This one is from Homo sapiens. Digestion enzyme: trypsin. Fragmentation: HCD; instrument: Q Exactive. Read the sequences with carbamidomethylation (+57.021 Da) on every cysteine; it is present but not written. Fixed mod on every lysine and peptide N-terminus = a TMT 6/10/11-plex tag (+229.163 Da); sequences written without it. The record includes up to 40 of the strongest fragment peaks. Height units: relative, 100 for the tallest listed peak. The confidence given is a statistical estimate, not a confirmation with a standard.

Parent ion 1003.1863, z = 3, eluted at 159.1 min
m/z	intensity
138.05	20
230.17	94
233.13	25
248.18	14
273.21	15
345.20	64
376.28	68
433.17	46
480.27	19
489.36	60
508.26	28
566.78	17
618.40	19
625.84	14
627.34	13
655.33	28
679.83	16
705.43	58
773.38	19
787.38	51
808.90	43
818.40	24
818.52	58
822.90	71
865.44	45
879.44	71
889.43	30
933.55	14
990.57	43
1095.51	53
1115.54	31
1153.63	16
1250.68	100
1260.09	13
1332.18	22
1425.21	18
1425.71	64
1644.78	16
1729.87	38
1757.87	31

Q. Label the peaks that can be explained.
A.
- 376.28: y(1)
- 489.36: y(2)
- 618.40: y(3)
- 705.43: y(4)
- 818.52: y(5)
- 933.55: y(6)
- 990.57: y(7)
- 1153.63: y(8)
- 1250.68: y(9)
- 625.84: y(9)²⁺
- 1332.18: y(21)²⁺
- 345.20: b(1)
- 508.26: b(2)
- 655.33: b(3)
- 818.40: b(4)
- 889.43: b(5)
- 566.78: b(7)²⁺
- 679.83: b(9)²⁺
- 787.38: b(11)²⁺
- 1644.78: b(12)
- 822.90: b(12)²⁺
- 1757.87: b(13)
- 879.44: b(13)²⁺
- 1095.51: b(17)²⁺
- 1260.09: b(20)²⁺
- 1115.54: b(7)-NH3
- 480.27: a(2)
- 627.34: a(3)
- 1729.87: a(13)
- 433.17: int. PYGD
- 230.17: intact tag

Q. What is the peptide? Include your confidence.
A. DYFYASRPESQALPYGDISELK
Estimated probability: 0.99

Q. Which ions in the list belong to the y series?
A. y1, y2, y3, y4, y5, y6, y7, y8, y9 and y21.

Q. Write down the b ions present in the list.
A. b1, b2, b3, b4, b5, b7, b9, b11, b12, b13, b17 and b20.

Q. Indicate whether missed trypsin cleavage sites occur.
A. No missed sites.